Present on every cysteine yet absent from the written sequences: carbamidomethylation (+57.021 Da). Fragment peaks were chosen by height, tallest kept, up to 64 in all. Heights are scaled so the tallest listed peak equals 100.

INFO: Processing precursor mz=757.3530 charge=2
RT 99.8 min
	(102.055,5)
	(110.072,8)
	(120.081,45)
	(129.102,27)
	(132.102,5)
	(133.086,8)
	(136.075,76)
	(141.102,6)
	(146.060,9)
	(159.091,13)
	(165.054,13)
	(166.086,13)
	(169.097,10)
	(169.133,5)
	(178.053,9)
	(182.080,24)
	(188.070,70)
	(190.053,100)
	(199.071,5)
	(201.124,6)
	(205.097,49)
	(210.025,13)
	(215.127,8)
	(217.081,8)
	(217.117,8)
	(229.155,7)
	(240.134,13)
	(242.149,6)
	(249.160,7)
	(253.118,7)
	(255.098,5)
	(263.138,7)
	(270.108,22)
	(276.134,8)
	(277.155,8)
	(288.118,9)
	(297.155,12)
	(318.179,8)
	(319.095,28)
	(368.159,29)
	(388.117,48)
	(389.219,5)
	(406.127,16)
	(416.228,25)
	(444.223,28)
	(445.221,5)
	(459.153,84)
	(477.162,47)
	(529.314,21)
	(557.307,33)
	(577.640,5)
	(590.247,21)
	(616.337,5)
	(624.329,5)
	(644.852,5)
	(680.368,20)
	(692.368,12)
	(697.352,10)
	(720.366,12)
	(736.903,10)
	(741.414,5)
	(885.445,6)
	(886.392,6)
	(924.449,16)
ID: [Acetyl]-M[Oxidation]ESALPAAGFLYW
ID confidence: 99%
Chemical formula: C72H100N14O20S; Monoisotopic mass: 1512.6959 Da; Mass error: -2.9 ppm; Matched intensity: 66%; Bonds covered: 8 of 12; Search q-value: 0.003; Protein match: Very-long-chain 3-oxoacyl-CoA reductase (HSD17B12, Q53GQ0); Location: 1-13
Marked peaks: imm(E) at 102.06, imm(F) at 120.08, imm(Y) at 136.08, int PA-CO at 141.10, imm(W) at 159.09, int PA at 169.10, b1 at 190.05, int ES-H2O at 199.07, y1 at 205.10, int ES at 217.08, int PAA at 240.13, int LY-CO at 249.16, b2-CH4SO at 255.10, int ESA-H2O at 270.11, int AGF at 276.13, int LY at 277.16, int ESA at 288.12, int PAAG at 297.16, int GFL at 318.18, b2 at 319.10, y2 at 368.16, b3-H2O at 388.12, int AGFL at 389.22, b3 at 406.13, int PAAGF at 444.22, b4-H2O at 459.15, b4 at 477.16, int PAAGFL at 557.31, b5 at 590.25, b9 at 886.39, y8 at 924.45

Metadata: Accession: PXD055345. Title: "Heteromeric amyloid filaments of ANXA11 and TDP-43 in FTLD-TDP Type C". organism=Homo sapiens. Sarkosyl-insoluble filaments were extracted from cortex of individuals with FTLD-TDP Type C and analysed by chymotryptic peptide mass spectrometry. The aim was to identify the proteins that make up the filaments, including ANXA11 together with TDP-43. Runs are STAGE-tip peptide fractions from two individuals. Recorded for this sample: material: prefrontal cortex, sarkosyl-insoluble filament extract; clinical group: FTLD-TDP type C; extract: sarkosyl-insoluble, chymotrypsin digest; fraction: 2. The sample was digested using chymotrypsin. Note that the data were acquired on Q Exactive Plus with HCD fragmentation.